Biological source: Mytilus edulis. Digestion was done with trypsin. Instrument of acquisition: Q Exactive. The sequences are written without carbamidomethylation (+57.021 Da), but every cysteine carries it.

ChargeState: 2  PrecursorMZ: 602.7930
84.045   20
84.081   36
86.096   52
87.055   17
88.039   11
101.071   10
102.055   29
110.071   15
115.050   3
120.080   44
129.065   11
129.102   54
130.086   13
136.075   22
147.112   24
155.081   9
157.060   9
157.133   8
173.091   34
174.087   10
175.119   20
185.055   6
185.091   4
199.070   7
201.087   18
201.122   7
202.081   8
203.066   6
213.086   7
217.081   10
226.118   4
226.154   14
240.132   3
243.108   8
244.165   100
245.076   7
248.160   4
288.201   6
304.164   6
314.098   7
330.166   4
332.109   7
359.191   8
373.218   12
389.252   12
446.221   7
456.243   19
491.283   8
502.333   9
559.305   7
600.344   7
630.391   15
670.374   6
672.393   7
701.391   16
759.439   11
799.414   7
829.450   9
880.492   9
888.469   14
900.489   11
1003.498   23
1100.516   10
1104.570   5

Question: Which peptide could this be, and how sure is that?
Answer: NSDEEQITLR (high, 99%)

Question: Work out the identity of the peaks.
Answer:
ion	m/z
imm(L/I)	86.096
imm(E)	102.055
y8	1003.498
imm(E-H2O)	84.045
y1	175.119
a1	87.055
y5	630.391
y7	888.469
y3	389.252
imm(D)	88.039
y6	759.439
imm(Q)	101.071
a2	174.087
y4	502.333
b2	202.081
SDE-H2O internal	314.098
SDE internal	332.109
b2-NH3	185.055
y2	288.201

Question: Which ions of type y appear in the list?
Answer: y1, y2, y3, y4, y5, y6, y7 and y8.

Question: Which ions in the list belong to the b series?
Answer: b2.

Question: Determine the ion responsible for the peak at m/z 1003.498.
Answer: m/z 1003.498 is identified as y8, representing the last 8 residues (DEEQITLR), charge 1+.